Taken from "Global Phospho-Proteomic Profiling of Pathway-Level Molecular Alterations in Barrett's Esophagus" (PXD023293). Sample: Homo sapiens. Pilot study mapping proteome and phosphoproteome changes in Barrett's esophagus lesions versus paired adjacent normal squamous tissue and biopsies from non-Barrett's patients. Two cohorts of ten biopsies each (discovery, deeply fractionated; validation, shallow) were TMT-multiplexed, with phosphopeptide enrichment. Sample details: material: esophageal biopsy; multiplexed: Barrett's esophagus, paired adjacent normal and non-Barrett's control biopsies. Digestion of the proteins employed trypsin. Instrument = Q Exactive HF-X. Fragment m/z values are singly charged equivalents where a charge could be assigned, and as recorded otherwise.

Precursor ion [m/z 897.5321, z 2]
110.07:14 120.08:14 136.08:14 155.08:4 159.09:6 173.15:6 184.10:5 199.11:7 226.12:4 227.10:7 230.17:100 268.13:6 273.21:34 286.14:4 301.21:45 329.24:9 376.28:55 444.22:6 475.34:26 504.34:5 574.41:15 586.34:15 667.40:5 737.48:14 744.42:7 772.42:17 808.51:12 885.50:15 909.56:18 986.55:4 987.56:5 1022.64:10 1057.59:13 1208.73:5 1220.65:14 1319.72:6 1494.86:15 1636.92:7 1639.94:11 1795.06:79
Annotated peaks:
- y1 +K(+229.16), 376.28
- y2 +V, 475.34
- y3 +V, 574.41
- y4 +Y, 737.48
- y5 +A, 808.51
- y6 +T, 909.56
- y7 +L, 1022.64
- y8 +W, 1208.73
- b1 +(+229.16)-A, 301.21
- b4 +PST, 586.34
- b5 +W, 772.42
- b6 +L, 885.50
- b7 +T, 986.55
- b8 +A, 1057.59
- b9 +Y, 1220.65
- b10 +V, 1319.72
- a1, 273.21
- a5, 744.42
- int PST-H2O, 268.13
- int PST, 286.14
- immonium Y, 136.08
- immonium W, 159.09
- cleaved tag, 230.17
Candidate peptides:
- (+229.16)-APSTWLTAYVVK(+229.16), 0.99
Mods: a TMT 6/10/11-plex tag on the N-terminus and a TMT 6/10/11-plex tag on K12 | Chemical formula: C80[13C]8H138N16[15N]2O21 | Calculated mass: 1793.0493 Da | Share of listed intensity explained: 69% | Backbone bonds with an ion: 9 of 11 | From protein: Complement C3 (C3, P01024) | Location: 1073-1084 | Organism: Homo sapiens | Residues the ladder does not order: P2-T4